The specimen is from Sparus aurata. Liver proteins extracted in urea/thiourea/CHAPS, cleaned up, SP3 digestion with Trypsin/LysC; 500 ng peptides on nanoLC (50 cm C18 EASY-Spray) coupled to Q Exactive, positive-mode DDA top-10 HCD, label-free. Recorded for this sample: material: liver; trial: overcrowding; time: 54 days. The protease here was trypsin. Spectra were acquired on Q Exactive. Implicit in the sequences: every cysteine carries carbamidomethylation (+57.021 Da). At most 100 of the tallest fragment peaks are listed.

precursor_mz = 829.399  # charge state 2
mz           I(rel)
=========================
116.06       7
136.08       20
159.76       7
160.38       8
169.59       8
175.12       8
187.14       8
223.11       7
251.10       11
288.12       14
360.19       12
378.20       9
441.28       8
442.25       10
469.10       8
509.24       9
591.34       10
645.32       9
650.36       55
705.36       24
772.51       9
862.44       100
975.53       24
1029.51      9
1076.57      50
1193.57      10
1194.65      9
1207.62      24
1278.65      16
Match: YSEAMTLPDSFIQR (prob. 0.99)
Mods: none
Formula: C73H112N18O24S
Matched intensity: 65%
Bond coverage: 8 of 13
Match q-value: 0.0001
Protein: Pyruvate kinase (PKLR, A0A671X2R5)
Position in protein: 54-67
Measured neutral mass: 1656.783 Da
Assigned peaks: 136.08 immonium Y, 175.12 y1+, 223.11 a2+, 251.10 b2+, 288.12 int(SEA), 650.36 y5+, 862.44 y7+, 975.53 y8+, 1076.57 y9+, 1207.62 y10+, 1278.65 y11+